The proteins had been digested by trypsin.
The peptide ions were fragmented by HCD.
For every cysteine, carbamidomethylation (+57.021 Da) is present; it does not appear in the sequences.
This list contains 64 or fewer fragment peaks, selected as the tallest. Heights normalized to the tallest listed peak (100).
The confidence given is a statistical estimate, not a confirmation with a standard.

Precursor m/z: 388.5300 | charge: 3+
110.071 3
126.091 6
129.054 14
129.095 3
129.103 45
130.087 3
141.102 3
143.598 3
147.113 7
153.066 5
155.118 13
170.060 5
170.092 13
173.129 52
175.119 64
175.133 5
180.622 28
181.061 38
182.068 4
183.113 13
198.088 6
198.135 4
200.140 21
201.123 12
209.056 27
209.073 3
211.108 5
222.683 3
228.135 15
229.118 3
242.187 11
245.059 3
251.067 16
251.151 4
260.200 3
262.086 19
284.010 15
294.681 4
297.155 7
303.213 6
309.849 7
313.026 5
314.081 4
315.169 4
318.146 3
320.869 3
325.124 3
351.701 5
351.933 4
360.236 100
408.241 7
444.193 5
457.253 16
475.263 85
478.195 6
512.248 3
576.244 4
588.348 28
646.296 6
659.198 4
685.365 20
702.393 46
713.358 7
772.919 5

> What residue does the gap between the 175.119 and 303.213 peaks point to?
Difference 128.094, in line with lysine (K) (residue mass 128.095).

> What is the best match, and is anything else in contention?
NM[+15.9949]SLNIDGKR
Certainty: fairly high, 90%
Also possible: none in contention

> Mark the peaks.
143.60 y2-NH3^2
173.13 int. SL-CO
175.12 y1
180.62 y3^2
183.11 int. SL-H2O
198.09 b2-CH4SO
200.14 int. LN-CO
201.12 int. SL
228.14 int. LN
229.12 int. ID
245.06 b2-NH3
262.09 b2
294.68 y5^2
297.16 int. SLN-H2O
303.21 y2
315.17 int. SLN
351.70 y6^2
360.24 y3
408.24 y7^2
444.19 b4-H2O
457.25 y4-H2O
475.26 y4
512.25 b5-CH4SO
576.24 b5
588.35 y5
685.37 y6-NH3
702.39 y6

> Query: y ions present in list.
y1, y2, y3, y4, y5, y6 and y7.

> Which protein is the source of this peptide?
GTP-binding protein Di-Ras1 (DIRAS1, O95057), residues 172 to 181.

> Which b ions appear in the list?
b2 and b5.

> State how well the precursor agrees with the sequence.
The m/z calculates to 388.5328, so the error is -7.1 ppm.